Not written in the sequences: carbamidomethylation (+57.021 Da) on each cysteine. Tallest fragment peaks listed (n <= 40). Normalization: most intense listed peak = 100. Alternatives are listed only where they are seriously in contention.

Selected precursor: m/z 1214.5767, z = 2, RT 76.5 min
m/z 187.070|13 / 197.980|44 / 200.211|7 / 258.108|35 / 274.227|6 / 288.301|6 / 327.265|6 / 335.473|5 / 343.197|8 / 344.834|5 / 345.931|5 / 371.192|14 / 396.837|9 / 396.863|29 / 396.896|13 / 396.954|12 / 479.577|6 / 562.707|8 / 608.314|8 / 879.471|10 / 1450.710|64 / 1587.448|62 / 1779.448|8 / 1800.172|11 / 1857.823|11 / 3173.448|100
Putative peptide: GEALVTYEDPSCVQSAIQWFK
Certainty: very likely
Mods: only the fixed ones | Chemical formula: C109H162N26O35S | Explained intensity: 32% | Bonds covered: 7 of 20 | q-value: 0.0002 | Protein match: Fusion; RNA binding protein, putative (G4LVS7) | Protein positions: 266-286 | Order not shown by the fragments: G1-E2, V5-T6, Y7-D9, P10-Q14, S15-I17, Q18-K21
Peak identities:
m/z 608.314: y4
m/z 879.471: y7
m/z 1450.710: y12
m/z 1857.823: y15
m/z 187.070: b2
m/z 258.108: b3
m/z 371.192: b4
m/z 343.197: a4

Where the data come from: Organism of origin: Schistosoma mansoni. Sample details: material: esophageal fragment of adult worm; time: adult, 45 days after mouse infection. The sample was digested using trypsin. Data acquired on Q Exactive HF.